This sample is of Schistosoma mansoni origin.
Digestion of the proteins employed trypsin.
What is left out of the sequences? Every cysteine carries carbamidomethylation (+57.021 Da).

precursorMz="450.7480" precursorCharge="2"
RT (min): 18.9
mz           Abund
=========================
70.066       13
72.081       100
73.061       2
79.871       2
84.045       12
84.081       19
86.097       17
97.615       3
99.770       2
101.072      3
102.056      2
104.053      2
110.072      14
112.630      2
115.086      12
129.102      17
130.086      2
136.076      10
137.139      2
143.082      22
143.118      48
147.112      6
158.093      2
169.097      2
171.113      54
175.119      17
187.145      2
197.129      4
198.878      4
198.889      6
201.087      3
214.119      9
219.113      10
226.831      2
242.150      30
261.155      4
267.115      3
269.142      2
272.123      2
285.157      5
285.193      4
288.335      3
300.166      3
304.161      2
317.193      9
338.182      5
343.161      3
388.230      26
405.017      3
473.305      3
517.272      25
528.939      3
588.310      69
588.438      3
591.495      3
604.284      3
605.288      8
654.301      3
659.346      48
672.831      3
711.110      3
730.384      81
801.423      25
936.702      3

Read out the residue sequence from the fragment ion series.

The neutral mass is 899.481 Da for the 2+ precursor at m/z 450.7480.

From the C-terminus, the y series, with water plus one proton (19.018) as its origin:
y1 175.119: +156.101 = R
y3 317.193: +142.074 = perhaps A + A
y4 388.230: +71.037 = A
y5 517.272: +129.042 = E
y6 588.310: +71.038 = A
y7 659.346: +71.036 = A
y8 730.384: +71.038 = A
y9 801.423: +71.039 = A
From the final y ion to the whole peptide (MH+): 99.07 = V

The b series is read from the N-terminus and starts from a proton (1.007):
b2 171.113: +170.106 = a gap (could be A + V, or G + L/I, in either order)
b3 242.150: +71.037 = A

Combined: VAAAAEA[142.074]R. These steps give only the mass of each gap.

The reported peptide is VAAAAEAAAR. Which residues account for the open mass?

142.074: AA, 142.074 by calculation
Its calculated mass is 899.482 Da, and the precursor gives 899.481.

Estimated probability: 99%
Marked peaks:
- immonium V, 72.081
- y8, 730.384
- y6, 588.310
- b2, 171.113
- y7, 659.346
- a2, 143.118
- b3, 242.150
- y4, 388.230
- y5, 517.272
- y9, 801.423
- AA internal, 143.082
- y1, 175.119
- AA-CO internal, 115.086
- immonium E-H2O, 84.045
- AAA internal, 214.119
- y3, 317.193
- AAAA internal, 285.157
- AAAE internal, 343.161
- y3-NH3, 300.166
- AE internal, 201.087
- AAE internal, 272.123
- immonium E, 102.056
- y1-NH3, 158.093